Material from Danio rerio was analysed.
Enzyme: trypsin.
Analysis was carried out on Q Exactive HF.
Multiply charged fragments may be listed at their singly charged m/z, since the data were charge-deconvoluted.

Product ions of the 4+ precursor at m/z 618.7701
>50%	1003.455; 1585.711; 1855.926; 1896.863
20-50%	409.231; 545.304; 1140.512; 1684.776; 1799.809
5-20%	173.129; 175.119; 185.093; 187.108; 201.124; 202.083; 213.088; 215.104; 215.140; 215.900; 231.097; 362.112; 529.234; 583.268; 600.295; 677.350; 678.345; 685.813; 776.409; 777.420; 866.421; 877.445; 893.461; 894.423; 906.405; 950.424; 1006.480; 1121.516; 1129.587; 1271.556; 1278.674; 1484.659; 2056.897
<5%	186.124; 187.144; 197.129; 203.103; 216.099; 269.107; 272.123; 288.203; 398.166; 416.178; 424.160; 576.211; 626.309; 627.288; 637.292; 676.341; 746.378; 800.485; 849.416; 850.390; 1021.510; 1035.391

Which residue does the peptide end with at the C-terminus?
R, that is, arginine.

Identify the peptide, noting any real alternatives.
{"VDSNC[Carbamidomethyl]PDVTNVMHPC[Carbamidomethyl]EAHPHR": "high"}

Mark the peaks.
* 175.119 = y1
* 409.231 = y3
* 746.378 = y6
* 906.405 = y7
* 1003.455 = y8
* 1140.512 = y9
* 1271.556 = y10
* 685.813 = y11(2+)
* 1484.659 = y12
* 1585.711 = y13
* 1684.776 = y14
* 1799.809 = y15
* 1896.863 = y16
* 2056.897 = y17
* 215.104 = b2
* 416.178 = b4
* 576.211 = b5
* 600.295 = y5-17
* 398.166 = b4-18
* 187.108 = a2
* 173.129 = internal VT-28
* 185.093 = internal PD-28
* 201.124 = internal VT
* 202.083 = internal SN
* 213.088 = internal PD
* 216.099 = internal TN
* 269.107 = internal MH
* 362.112 = internal SNC[Carbamidomethyl]

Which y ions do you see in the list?
y1, y3, y6, y7, y8, y9, y10, y11, y12, y13, y14, y15, y16 and y17.

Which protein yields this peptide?
Mucin 5.1, oligomeric mucus/gel-forming (muc5.1, X1WBL9), residues 1040 to 1060.